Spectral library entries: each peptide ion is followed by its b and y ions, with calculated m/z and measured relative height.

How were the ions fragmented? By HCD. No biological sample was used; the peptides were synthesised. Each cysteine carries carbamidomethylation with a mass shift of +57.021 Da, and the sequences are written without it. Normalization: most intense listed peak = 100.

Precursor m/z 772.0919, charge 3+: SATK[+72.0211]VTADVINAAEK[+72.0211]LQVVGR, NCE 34
• 159.076 = 12 b2
• 175.119 = 47 y1
• 232.140 = 100 y2
• 260.124 = 6 b3
• 331.209 = 62 y3
• 423.714 = 4 b8++
• 430.277 = 65 y4
• 436.272 = 5 y7++
• 460.240 = 25 b4
• 473.248 = 7 b9++
• 529.790 = 7 b10++
• 558.336 = 92 y5
• 559.309 = 24 b5
• 622.330 = 4 b12++
• 660.356 = 7 b6
• 671.420 = 86 y6
• 731.393 = 5 b7
• 846.420 = 34 b8
• 871.536 = 68 y7
• 945.489 = 41 b9
• 1000.579 = 93 y8
• 1058.573 = 12 b10
• 1071.616 = 84 y9
• 1142.653 = 43 y10
• 1172.616 = 4 b11
• 1243.653 = 10 b12
• 1256.696 = 62 y11
• 1369.780 = 12 y12
• 1443.733 = 6 b14

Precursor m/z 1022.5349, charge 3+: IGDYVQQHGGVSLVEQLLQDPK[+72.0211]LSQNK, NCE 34
• 147.113 = 6 y1
• 171.113 = 3 b2
• 261.156 = 14 y2
• 286.140 = 10 b3
• 389.214 = 5 y3
• 443.753 = 8 y7++
• 476.246 = 47 y4
• 548.271 = 3 b5
• 589.330 = 18 y5
• 621.299 = 11 b12++
• 676.330 = 4 b6
• 677.841 = 4 b13++
• 727.375 = 8 b14++
• 789.446 = 4 y6
• 791.897 = 7 b15++
• 855.926 = 9 b16++
• 886.499 = 100 y7
• 912.468 = 3 b17++
• 941.448 = 7 b8
• 998.469 = 4 b9
• 1001.526 = 34 y8
• 1055.490 = 5 b10
• 1129.585 = 18 y9
• 1131.608 = 10 y20++
• 1154.559 = 20 b11
• 1241.591 = 10 b12
• 1242.669 = 30 y10
• 1354.675 = 11 b13
• 1453.743 = 12 b14
• 1582.786 = 8 b15
• 1612.854 = 4 y13
• 1710.845 = 5 b16

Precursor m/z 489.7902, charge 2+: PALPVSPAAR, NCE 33
• 169.097 = 65 b2
• 175.119 = 8 y1
• 246.156 = 1 y2
• 282.181 = 11 b3
• 349.203 = 12 y7++
• 379.234 = 1 b4
• 405.745 = 2 y8++
• 414.246 = 5 y4
• 501.278 = 14 y5
• 600.346 = 8 y6
• 697.399 = 100 y7
• 733.424 = 1 b8
• 810.483 = 11 y8
• 881.520 = 10 y9

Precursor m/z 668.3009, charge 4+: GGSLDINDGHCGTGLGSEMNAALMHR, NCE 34
• 115.050 = 7 b2
• 175.119 = 69 y1
• 202.082 = 42 b3
• 278.655 = 4 y4++
• 312.178 = 34 y2
• 314.173 = 6 y5++
• 315.166 = 7 b4
• 349.692 = 6 y6++
• 406.713 = 8 y7++
• 430.193 = 10 b5
• 443.218 = 55 y3
• 472.234 = 11 y8++
• 543.277 = 4 b6
• 556.302 = 69 y4
• 580.271 = 7 y10++
• 608.782 = 11 y11++
• 614.612 = 2 y17+++
• 627.340 = 100 y5
• 642.767 = 5 b13++
• 657.320 = 3 b7
• 671.278 = 4 b14++
• 693.834 = 4 y13++
• 698.377 = 71 y6
• 709.975 = 4 y20+++
• 786.012 = 3 y22+++
• 812.420 = 100 y7
• 852.884 = 6 y16++
• 921.414 = 6 y17++
• 943.460 = 54 y8
• 1007.438 = 7 y19++
• 1064.459 = 9 y20++
• 1072.503 = 17 y9
• 1159.535 = 11 y10
• 1216.556 = 29 y11
• 1284.527 = 4 b13

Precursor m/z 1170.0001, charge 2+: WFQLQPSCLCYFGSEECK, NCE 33
• 147.113 = 30 y1
• 307.143 = 53 y2
• 334.155 = 95 b2
• 436.186 = 14 y3
• 462.214 = 100 b3
• 575.298 = 26 b4
• 652.261 = 22 y5
• 709.282 = 75 y6
• 856.351 = 44 y7
• 1019.414 = 30 y8

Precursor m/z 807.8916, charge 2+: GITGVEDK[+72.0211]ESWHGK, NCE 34
• 147.113 = 6 y1
• 171.113 = 39 b2
• 204.134 = 37 y2
• 272.160 = 14 b3
• 329.182 = 18 b4
• 341.193 = 69 y3
• 428.250 = 8 b5
• 472.235 = 3 y7++
• 527.273 = 21 y4
• 529.749 = 4 y8++
• 557.293 = 1 b6
• 594.270 = 10 y9++
• 614.305 = 43 y5
• 643.804 = 7 y10++
• 672.315 = 10 y11++
• 672.320 = 10 b7
• 722.839 = 22 y12++
• 743.347 = 26 y6
• 943.463 = 42 y7
• 1058.490 = 58 y8
• 1187.533 = 100 y9
• 1286.601 = 18 y10
• 1343.623 = 39 y11
• 1411.649 = 4 b12
• 1444.670 = 24 y12

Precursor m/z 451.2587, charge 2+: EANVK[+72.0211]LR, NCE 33
• 175.119 = 38 y1
• 201.087 = 7 b2
• 288.203 = 60 y2
• 294.197 = 3 y4++
• 315.130 = 5 b3
• 414.198 = 1 b4
• 488.319 = 100 y3
• 587.388 = 35 y4
• 701.430 = 47 y5
• 772.468 = 8 y6

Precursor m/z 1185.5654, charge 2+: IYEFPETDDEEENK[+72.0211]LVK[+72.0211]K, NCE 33
• 147.113 = 8 y1
• 277.155 = 100 b2
• 347.229 = 50 y2
• 406.197 = 52 b3
• 446.297 = 16 y3
• 559.381 = 11 y4
• 759.497 = 10 y5
• 873.540 = 18 y6
• 909.436 = 17 y14++
• 1002.583 = 12 y7
• 1591.770 = 11 y12
• 1817.865 = 28 y14

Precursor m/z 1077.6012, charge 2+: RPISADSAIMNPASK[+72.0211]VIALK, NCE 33
• 147.113 = 24 y1
• 254.161 = 7 b2
• 260.197 = 27 y2
• 331.234 = 44 y3
• 444.318 = 27 y4
• 521.771 = 6 b10++
• 543.386 = 9 y5
• 578.793 = 22 b11++
• 627.319 = 10 b12++
• 640.341 = 40 b6
• 662.838 = 17 b13++
• 727.373 = 4 b7
• 743.503 = 7 y6
• 798.410 = 27 b8
• 806.412 = 15 b15++
• 830.535 = 8 y7
• 855.946 = 14 b16++
• 894.482 = 3 y17++
• 911.495 = 36 b9
• 912.488 = 17 b17++
• 998.624 = 14 y9
• 1042.535 = 33 b10
• 1112.667 = 3 y10
• 1156.578 = 100 b11
• 1243.708 = 4 y11
• 1324.668 = 24 b13
• 1411.700 = 44 b14
• 1514.861 = 8 y14
• 1611.816 = 13 b15
• 1710.884 = 14 b16
• 1823.968 = 11 b17
• 1895.005 = 5 b18

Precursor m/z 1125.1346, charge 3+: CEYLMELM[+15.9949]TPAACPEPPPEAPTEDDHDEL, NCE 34
• 513.230 = 19 y4
• 684.284 = 16 y12++
• 732.810 = 46 y13++
• 781.336 = 79 y14++
• 1070.427 = 62 y9
• 1141.464 = 23 y10
• 1367.560 = 57 y12
• 1464.613 = 38 y13
• 1561.665 = 100 y14

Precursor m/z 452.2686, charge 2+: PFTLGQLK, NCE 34
• 147.113 = 44 y1
• 245.128 = 37 b2
• 260.197 = 35 y2
• 346.176 = 32 b3
• 388.255 = 10 y3
• 445.277 = 54 y4
• 558.361 = 40 y5
• 659.409 = 100 y6
• 806.477 = 84 y7

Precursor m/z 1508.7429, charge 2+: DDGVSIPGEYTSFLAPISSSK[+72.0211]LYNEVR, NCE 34
• 175.119 = 13 y1
• 231.061 = 5 b2
• 274.187 = 8 y2
• 288.083 = 24 b3
• 387.151 = 7 b4
• 474.183 = 9 b5
• 517.273 = 9 y4
• 680.336 = 9 y5
• 793.420 = 8 y6
• 1080.568 = 8 y8
• 1167.600 = 8 y9
• 1254.632 = 18 y10
• 1464.769 = 100 y12
• 1535.806 = 39 y13
• 1648.891 = 13 y14
• 1795.959 = 9 y15
• 1882.991 = 7 y16